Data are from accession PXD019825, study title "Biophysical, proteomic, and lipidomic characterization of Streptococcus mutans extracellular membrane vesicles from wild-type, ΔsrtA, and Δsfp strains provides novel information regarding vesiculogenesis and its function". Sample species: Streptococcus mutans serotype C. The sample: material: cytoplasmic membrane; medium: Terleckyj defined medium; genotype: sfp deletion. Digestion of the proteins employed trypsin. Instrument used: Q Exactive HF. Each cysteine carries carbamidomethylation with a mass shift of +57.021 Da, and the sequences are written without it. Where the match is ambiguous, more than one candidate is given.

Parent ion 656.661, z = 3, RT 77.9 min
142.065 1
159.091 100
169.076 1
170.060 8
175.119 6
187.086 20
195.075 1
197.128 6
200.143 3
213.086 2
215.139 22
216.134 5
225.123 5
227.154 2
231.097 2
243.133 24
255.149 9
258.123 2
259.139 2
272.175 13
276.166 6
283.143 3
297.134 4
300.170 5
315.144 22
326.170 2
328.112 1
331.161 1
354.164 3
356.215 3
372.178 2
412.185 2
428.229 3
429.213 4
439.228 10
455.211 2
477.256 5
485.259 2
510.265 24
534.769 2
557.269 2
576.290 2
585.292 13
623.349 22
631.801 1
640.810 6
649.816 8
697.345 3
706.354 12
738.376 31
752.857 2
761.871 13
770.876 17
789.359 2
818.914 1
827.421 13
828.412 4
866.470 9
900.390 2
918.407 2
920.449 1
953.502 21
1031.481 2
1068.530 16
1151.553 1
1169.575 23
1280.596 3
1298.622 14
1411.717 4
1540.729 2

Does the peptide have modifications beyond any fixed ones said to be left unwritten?
No.

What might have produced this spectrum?
GAWLELETDSKDIAYTR
Reliability: secure, 99%
Other candidates: -

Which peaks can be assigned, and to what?
* 159.091 = immonium W
* 738.376 = y6
* 243.133 = LE internal
* 510.265 = y4
* 1169.575 = y10
* 315.144 = b3
* 215.139 = LE-CO internal
* 623.349 = y5
* 953.502 = y8
* 770.876 = y13 2+
* 1068.530 = y9
* 1298.622 = y11
* 827.421 = y14 2+
* 272.175 = WL-CO internal
* 761.871 = y13-H2O 2+
* 585.292 = y10 2+
* 706.354 = y12 2+
* 439.228 = y3
* 866.470 = y7
* 649.816 = y11 2+
* 175.119 = y1
* 640.810 = y11-H2O 2+
* 276.166 = y2
* 216.134 = SK internal
* 477.256 = y8 2+
* 300.170 = WL internal
* 225.123 = LE-H2O internal
* 429.213 = WLE internal
* 297.134 = b3-H2O
* 354.164 = ELE-H2O internal
* 428.229 = b4
* 356.215 = LEL internal
* 697.345 = y12-H2O 2+
* 258.123 = AW internal
* 259.139 = y2-NH3
* 213.086 = ET-H2O internal
* 372.178 = ELE internal
* 576.290 = y10-H2O 2+
* 534.769 = y9 2+
* 557.269 = b5
* 231.097 = ET internal
* 485.259 = LELE internal
* 331.161 = DSK internal
* 920.449 = y15 2+

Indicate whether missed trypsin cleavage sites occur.
1 left uncut: after K11.

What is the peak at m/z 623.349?
The annotation at m/z 623.349 is y5, which stands for the last 5 residues (IAYTR), charge 1+.

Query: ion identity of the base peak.
At m/z 159.091: immonium W, corresponding to the immonium ion of tryptophan.

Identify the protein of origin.
DNA-directed RNA polymerase subunit beta (rpoB, Q8DS46), residues 167 to 183.